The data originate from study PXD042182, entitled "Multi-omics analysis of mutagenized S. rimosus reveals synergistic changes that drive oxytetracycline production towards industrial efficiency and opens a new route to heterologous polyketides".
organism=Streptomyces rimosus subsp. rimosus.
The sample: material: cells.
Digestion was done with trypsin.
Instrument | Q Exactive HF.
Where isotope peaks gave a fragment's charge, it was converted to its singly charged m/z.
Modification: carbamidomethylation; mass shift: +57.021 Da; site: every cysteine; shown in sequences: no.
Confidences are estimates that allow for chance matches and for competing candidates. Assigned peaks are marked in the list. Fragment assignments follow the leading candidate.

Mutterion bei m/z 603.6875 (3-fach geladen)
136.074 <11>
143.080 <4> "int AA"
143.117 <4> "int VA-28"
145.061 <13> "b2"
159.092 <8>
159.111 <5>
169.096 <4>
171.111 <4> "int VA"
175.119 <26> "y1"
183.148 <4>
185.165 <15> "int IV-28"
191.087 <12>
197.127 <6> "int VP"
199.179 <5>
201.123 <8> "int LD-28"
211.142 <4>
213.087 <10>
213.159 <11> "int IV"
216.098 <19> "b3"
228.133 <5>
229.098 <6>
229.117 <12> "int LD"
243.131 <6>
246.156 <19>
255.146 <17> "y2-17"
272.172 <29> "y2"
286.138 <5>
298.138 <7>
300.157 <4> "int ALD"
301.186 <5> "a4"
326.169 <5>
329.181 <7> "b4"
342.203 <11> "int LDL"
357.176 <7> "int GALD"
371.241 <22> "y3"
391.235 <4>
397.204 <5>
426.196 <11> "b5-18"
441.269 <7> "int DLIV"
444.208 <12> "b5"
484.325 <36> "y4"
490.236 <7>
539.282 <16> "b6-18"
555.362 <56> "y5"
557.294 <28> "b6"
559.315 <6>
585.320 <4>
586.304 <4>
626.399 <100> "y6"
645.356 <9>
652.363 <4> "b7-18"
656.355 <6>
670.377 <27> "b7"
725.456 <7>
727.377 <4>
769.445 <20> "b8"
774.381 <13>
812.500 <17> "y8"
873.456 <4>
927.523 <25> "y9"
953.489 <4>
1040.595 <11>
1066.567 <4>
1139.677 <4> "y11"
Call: SGALDLIVIDSVAALVPR
Certainty: firm
Mods: none | Chemical formula: C81H141N21O25 | Calculated mass: 1808.0407 Da | Precursor error: -0.0 ppm | Source protein: Protein RecA (recA, A0ABY3YXJ4) | Residues: 135-152 | Taxon: Streptomyces rimosus | Neutral mass: 1808.041 Da | Order taken from the database: S1-G2, S11-V12